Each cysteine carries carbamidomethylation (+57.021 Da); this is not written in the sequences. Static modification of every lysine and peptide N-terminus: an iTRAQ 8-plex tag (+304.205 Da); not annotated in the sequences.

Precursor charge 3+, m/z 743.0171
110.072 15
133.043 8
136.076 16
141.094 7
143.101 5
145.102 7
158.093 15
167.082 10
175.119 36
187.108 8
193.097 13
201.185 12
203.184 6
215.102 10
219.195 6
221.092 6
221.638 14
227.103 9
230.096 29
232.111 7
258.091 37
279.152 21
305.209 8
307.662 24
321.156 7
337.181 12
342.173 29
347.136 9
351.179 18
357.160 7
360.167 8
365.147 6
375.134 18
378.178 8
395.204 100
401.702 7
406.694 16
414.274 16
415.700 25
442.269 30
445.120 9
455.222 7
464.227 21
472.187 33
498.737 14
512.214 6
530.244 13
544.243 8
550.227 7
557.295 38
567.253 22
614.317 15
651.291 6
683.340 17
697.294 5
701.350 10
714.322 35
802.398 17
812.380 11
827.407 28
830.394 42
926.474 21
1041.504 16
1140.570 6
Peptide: HDGSEPCVDVLFGDGYR
Assignment confidence: 0.99
PTMs: only the fixed ones
Molecular formula: C89[13C]7H143N26[15N]O32S
Calculated mass: 2226.0318 Da
Precursor mass error: -1.1 ppm
Explained intensity: 86%
Cleavages seen: 14 of 16
Residues whose order the peaks leave open: G13-D14, G15-Y16
Peak annotations: 175.119 y1, 395.204 y3, 567.253 y5, 714.322 y6, 827.407 y7, 926.474 y8, 1041.504 y9, 1140.570 y10, 442.269 b1, 221.638 b1^2+, 557.295 b2, 279.152 b2^2+, 614.317 b3, 307.662 b3^2+, 701.350 b4, 351.179 b4^2+, 830.394 b5, 415.700 b5^2+, 464.227 b6^2+, 544.243 b7^2+, 651.291 b9^2+, 158.093 y1-17, 321.156 y2-17, 378.178 y3-17, 550.227 y5-17, 697.294 y6-17, 683.340 b4-18, 342.173 b4-18^2+, 812.380 b5-18, 406.694 b5-18^2+, 455.222 b6-18^2+, 414.274 a1, 802.398 a5, 187.108 internal-VD-28, 193.097 internal-GY-28, 215.102 internal-VD, 221.092 internal-GY, 227.103 internal-EP, 230.096 internal-PC-28, 258.091 internal-PC, 357.160 internal-PCV, 375.134 internal-CVD, 472.187 internal-PCVD, 110.072 imm(H), 133.043 imm(C(cam)), 136.076 imm(Y), 305.209 tag ion

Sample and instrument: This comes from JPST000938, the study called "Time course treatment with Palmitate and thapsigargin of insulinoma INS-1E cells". The sample is from Rattus rattus. Conditions of this sample: material: INS-1E insulinoma cells; strain: INS-1E. Digested with trypsin. MS/MS on LTQ Orbitrap Velos, fragmentation by HCD.